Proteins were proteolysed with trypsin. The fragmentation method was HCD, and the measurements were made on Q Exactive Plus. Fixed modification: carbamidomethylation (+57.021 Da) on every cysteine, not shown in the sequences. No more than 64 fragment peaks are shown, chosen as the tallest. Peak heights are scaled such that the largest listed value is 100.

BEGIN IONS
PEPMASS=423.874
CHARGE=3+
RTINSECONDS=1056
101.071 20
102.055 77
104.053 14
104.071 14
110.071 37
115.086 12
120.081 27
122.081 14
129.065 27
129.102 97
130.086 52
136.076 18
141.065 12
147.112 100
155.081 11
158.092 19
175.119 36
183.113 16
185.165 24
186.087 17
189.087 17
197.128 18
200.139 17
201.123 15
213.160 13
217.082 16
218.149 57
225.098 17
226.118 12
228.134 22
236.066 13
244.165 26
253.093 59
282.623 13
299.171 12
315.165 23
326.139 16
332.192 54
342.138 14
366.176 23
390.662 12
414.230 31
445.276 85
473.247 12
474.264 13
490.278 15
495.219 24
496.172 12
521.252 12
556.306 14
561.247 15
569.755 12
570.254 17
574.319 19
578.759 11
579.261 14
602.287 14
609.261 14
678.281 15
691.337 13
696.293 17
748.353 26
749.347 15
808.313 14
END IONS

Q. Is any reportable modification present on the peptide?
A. No modification to report.

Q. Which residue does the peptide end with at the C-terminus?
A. Lysine, written K.

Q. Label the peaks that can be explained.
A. 147.11: y1 +K; 218.15: y2 +A; 332.19: y3 +N; 445.28: y4 +L; 574.32: y5 +E; 521.25: y9(2+); 578.76: y10(2+) +D; 366.18: b3 +LDH; 495.22: b4 +E; 609.26: b5 +N; 696.29: b6 +S; 129.10: y1-H2O; 130.09: y1-NH3; 200.14: y2-H2O; 315.17: y3-NH3; 556.31: y5-H2O; 569.76: y10-H2O(2+); 570.25: y10-NH3(2+); 678.28: b6-H2O; 808.31: b7-NH3; 201.12: a2; 299.17: LNA internal; 102.06: imm. E; 110.07: imm. H; 579.26: y10(2+)+i

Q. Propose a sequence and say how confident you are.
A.
1. LDHENSELNAK	near certain, 99%

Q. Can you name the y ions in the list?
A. y1, y2, y3, y4, y5, y9 and y10.